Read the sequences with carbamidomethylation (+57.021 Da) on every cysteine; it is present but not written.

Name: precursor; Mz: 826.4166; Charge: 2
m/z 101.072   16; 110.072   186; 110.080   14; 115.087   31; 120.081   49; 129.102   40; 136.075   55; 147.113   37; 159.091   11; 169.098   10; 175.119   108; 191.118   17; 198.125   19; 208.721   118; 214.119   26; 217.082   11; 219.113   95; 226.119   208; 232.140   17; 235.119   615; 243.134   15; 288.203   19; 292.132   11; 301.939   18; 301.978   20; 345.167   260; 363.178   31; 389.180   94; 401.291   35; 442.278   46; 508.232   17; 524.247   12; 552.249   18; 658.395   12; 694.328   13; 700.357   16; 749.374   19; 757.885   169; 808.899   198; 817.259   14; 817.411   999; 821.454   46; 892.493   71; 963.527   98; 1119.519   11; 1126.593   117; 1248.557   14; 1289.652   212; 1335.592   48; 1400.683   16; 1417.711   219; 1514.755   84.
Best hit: HPQYYAAYQELLR
Match probability: 99%
Theoretical neutral mass: 1650.8154 Da; Bonds covered: 11 of 12; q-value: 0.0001; Observed mass: 1650.819 Da
Interpreted peaks:
m/z 101.072   16 = immonium Q; 110.072   186 = immonium H; 110.080   14 = ?; 115.087   31 = ?; 120.081   49 = ?; 129.102   40 = ?; 136.075   55 = immonium Y; 147.113   37 = ?; 159.091   11 = ?; 169.098   10 = ?; 175.119   108 = y1; 191.118   17 = ?; 198.125   19 = int(PQ-CO); 208.721   118 = ?; 214.119   26 = ?; 217.082   11 = ?; 219.113   95 = ?; 226.119   208 = int(PQ); 232.140   17 = ?; 235.119   615 = b2; 243.134   15 = int(EL); 288.203   19 = y2; 292.132   11 = ?; 301.939   18 = ?; 301.978   20 = ?; 345.167   260 = b3-H2O; 363.178   31 = b3; 389.180   94 = int(PQY); 401.291   35 = y3; 442.278   46 = ?; 508.232   17 = b4-H2O; 524.247   12 = ?; 552.249   18 = int(PQYY); 658.395   12 = y5; 694.328   13 = ?; 700.357   16 = y11-H2O^2; 749.374   19 = y12-NH3^2; 757.885   169 = y12^2; 808.899   198 = ?; 817.259   14 = ?; 817.411   999 = precursor-H2O^2; 821.454   46 = y6; 892.493   71 = y7; 963.527   98 = y8; 1119.519   11 = ?; 1126.593   117 = y9; 1248.557   14 = ?; 1289.652   212 = y10; 1335.592   48 = ?; 1400.683   16 = y11-NH3; 1417.711   219 = y11; 1514.755   84 = y12.

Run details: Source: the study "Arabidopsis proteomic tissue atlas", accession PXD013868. Sample organism: Arabidopsis thaliana. Sample conditions: strain: Columbia-0; genotype: wild type. Enzymatic digestion was performed using trypsin. Acquisition details: instrument Q Exactive HF, fragmentation HCD.